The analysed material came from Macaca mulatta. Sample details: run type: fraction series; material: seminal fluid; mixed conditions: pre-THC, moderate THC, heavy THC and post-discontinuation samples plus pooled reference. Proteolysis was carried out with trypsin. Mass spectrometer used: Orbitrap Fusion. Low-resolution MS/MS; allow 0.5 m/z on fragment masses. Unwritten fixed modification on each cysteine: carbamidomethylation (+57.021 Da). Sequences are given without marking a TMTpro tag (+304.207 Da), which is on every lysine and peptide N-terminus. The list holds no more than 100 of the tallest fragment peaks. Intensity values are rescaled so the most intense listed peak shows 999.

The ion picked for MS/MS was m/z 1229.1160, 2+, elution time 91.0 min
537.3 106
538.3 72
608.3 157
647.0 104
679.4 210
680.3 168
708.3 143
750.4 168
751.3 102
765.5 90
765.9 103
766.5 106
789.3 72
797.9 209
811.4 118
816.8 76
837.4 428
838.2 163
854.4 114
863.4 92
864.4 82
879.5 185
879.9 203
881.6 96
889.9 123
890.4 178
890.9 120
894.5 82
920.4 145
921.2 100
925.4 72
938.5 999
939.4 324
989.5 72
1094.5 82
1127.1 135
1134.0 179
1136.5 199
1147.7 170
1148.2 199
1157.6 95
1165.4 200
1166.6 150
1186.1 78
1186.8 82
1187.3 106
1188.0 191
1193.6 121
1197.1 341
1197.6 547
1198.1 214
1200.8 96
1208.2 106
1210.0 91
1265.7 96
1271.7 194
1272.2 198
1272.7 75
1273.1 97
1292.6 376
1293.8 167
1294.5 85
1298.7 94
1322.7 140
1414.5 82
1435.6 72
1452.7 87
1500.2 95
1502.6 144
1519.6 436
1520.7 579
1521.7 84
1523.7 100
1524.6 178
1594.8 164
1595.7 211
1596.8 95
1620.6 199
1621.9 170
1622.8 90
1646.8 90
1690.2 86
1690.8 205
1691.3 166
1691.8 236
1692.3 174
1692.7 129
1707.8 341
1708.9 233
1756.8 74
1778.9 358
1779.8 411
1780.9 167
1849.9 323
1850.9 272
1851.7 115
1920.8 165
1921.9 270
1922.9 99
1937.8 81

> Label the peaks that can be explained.
- y5, 537.3
- y6, 608.3
- y7, 679.4
- b4, 708.3
- y8, 750.4
- y8 isotope, 751.3
- b5, 837.4
- b5 isotope, 838.2
- y9, 863.4
- b6-H2O, 920.4
- b6, 938.5
- b6 isotope, 939.4
- b8, 1136.5
- y12, 1165.4
- y12 isotope, 1166.6
- b9, 1193.6
- b10, 1292.6
- b10 isotope, 1293.8
- b11-NH3, 1435.6
- b11, 1452.7
- y16, 1519.6
- b12, 1523.7
- b13, 1594.8
- y17, 1620.6
- b14-NH3, 1690.8
- b14, 1707.8
- b14 isotope, 1708.9
- b15, 1778.9
- b15 isotope, 1779.8
- b16, 1849.9
- b16 isotope, 1850.9
- b17 or y20-NH3, 1920.8
- y20, 1937.8

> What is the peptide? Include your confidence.
NTGMETPTGVCAALAAAGVQPH [secure, 99%]

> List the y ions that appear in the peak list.
y5, y6, y7, y8, y9, y12, y16, y17 and y20.

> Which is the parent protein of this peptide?
Monocyte differentiation antigen CD14 (EGK_16922, G7MUY7), residues 241 to 262 (shared; other genes: 1).

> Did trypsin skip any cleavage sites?
Zero.